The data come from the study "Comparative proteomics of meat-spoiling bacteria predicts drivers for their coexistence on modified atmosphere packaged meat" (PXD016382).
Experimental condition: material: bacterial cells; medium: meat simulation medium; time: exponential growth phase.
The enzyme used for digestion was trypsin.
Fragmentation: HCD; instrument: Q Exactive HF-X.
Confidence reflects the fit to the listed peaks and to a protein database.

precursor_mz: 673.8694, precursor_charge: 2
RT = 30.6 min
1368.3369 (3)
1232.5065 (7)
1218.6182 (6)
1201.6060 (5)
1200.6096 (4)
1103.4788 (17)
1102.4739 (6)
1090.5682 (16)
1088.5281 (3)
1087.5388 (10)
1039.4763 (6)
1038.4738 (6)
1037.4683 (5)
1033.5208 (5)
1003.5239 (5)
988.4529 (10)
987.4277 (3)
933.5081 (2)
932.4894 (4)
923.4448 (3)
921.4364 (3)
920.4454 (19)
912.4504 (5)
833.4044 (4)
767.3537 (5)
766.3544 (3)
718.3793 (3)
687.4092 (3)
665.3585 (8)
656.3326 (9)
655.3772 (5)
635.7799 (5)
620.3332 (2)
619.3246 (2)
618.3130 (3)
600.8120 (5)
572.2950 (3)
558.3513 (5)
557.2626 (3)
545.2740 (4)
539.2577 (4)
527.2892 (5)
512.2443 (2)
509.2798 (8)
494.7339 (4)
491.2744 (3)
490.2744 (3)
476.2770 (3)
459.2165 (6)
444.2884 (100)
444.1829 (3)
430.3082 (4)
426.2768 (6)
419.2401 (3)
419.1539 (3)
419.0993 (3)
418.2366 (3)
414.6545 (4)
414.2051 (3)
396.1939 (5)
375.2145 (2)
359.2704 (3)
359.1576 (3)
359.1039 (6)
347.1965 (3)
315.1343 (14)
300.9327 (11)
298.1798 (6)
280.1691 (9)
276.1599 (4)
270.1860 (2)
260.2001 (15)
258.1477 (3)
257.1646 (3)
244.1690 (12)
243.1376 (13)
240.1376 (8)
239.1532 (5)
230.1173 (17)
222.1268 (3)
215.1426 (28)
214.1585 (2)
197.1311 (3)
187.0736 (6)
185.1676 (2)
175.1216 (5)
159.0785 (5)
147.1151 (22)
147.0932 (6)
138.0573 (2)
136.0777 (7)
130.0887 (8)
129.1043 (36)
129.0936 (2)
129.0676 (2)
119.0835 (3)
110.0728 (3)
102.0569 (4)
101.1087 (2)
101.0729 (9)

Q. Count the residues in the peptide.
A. The peptide is 12 residues long.

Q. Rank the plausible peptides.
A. KQSANMQEAVIK
Chance of being right: 99%

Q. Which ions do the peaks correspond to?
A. 129.1043 -> y1-H2O, 147.1151 -> y1, 1090.5682 -> y10, 260.2001 -> y2, 1087.5388 -> b10, 988.4529 -> b9, 101.0729 -> immonium Q, 665.3585 -> p-NH3(2+), 130.0887 -> y1-NH3, 240.1376 -> b2-NH3, 459.2165 -> b8(2+), 1218.6182 -> y11, 239.1532 -> b2-H2O, 1003.5239 -> y9, 1201.6060 -> y11-NH3, 600.8120 -> b11(2+), 494.7339 -> b9(2+), 1200.6096 -> b11, 430.3082 -> y4, 932.4894 -> y8, 102.0569 -> immonium E, 257.1646 -> b2, 687.4092 -> y6, 359.2704 -> y3, 101.1087 -> a1, 512.2443 -> b5-NH3
Probably mixed in: GEQISDGNASIEK (2+, m/z 674.33): 187.0736 -> b2, 276.1599 -> y2, 315.1343 -> b3, 476.2770 -> y4, 718.3793 -> y7, 833.4044 -> y8, 920.4454 -> y9, 1033.5208 -> y10